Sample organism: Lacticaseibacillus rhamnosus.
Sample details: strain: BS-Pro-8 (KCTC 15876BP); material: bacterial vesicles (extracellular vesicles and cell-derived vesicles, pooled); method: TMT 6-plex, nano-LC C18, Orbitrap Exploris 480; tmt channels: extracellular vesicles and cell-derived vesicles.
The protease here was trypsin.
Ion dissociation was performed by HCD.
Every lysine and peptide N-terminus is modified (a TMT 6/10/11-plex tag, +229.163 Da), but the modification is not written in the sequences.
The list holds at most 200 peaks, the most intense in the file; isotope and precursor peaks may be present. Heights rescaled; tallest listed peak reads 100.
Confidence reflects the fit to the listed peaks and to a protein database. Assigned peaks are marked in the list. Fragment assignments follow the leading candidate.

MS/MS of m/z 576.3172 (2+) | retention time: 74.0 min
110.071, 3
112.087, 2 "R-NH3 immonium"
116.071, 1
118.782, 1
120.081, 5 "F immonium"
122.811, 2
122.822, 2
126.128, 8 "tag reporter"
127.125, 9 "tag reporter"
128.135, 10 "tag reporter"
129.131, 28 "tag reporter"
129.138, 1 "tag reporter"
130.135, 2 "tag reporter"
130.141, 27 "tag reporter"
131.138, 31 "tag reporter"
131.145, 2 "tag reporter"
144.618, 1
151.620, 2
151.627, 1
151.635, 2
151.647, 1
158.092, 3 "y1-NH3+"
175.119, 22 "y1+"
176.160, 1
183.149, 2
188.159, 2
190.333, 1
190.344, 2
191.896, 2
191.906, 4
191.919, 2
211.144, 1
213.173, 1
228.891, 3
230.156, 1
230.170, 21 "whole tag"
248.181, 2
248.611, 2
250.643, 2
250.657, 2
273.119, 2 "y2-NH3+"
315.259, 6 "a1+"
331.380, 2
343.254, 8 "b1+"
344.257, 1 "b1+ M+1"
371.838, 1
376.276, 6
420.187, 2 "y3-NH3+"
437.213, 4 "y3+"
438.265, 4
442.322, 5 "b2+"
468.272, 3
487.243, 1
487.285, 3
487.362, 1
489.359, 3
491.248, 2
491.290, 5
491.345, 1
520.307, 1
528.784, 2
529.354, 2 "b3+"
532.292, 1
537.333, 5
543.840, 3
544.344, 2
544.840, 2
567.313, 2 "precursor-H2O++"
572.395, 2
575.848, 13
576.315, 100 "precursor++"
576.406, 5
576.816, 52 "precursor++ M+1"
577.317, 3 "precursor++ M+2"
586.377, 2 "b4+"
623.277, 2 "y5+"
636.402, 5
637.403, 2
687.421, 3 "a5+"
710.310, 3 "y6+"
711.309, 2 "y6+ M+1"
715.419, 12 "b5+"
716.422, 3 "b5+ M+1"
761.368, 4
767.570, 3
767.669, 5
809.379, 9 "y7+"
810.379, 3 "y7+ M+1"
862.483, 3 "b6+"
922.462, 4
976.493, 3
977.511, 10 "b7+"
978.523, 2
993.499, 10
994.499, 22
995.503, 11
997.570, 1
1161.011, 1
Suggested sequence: IVSGEFDR
Assignment confidence: very high
Runners-up: -
Calculated mass: 1150.6185 Da | Matched intensity: 68% | Bonds covered: 7 of 7 | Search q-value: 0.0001 | Protein: Peptide chain release factor 3 (prfC, A0AAP8J0P0) | Residues: 319-326 | Taxon: Lacticaseibacillus rhamnosus | Precursor neutral mass: 1150.620 Da | Order taken from the database: none